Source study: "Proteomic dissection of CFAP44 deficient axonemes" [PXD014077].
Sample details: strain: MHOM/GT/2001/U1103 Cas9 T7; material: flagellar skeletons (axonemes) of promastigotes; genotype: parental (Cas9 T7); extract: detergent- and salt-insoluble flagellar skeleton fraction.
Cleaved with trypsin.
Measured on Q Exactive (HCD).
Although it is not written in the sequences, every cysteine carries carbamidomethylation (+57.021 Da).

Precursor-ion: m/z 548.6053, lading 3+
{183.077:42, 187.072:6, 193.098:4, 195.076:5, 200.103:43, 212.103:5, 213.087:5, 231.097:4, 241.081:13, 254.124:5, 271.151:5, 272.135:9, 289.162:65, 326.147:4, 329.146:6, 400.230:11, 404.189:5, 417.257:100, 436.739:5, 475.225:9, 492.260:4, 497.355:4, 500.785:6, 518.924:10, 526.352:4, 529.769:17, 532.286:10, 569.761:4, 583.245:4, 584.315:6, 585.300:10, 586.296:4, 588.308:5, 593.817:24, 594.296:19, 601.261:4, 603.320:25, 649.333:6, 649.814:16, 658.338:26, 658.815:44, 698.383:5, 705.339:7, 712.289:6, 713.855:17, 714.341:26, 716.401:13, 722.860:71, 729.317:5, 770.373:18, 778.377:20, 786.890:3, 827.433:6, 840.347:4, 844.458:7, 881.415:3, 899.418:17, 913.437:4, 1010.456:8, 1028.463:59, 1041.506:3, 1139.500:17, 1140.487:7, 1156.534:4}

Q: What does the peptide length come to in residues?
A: Residues: 14.

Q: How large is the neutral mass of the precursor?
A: The neutral mass is 1642.794 Da, from (m/z − 1.00728) × 3.

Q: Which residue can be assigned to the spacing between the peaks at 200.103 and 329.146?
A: The difference is 129.043, which corresponds to glutamate (E), residue mass 129.043.

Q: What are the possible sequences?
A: AQEEGERQLADNRK
Probability: 90%
Lower-ranked matches: none

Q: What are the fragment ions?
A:
417.26 y3
532.29 y4
603.32 y5
716.40 y6
844.46 y7
500.79 y8^2
593.82 y10^2
658.34 y11^2
722.86 y12^2
786.89 y13^2
200.10 b2
329.15 b3
400.23 y3-NH3
586.30 y5-NH3
827.43 y7-NH3
649.33 y11-H2O^2
713.86 y12-H2O^2
714.34 y12-NH3^2
778.38 y13-NH3^2
183.08 b2-NH3
187.07 int(EG)
271.15 int(NR)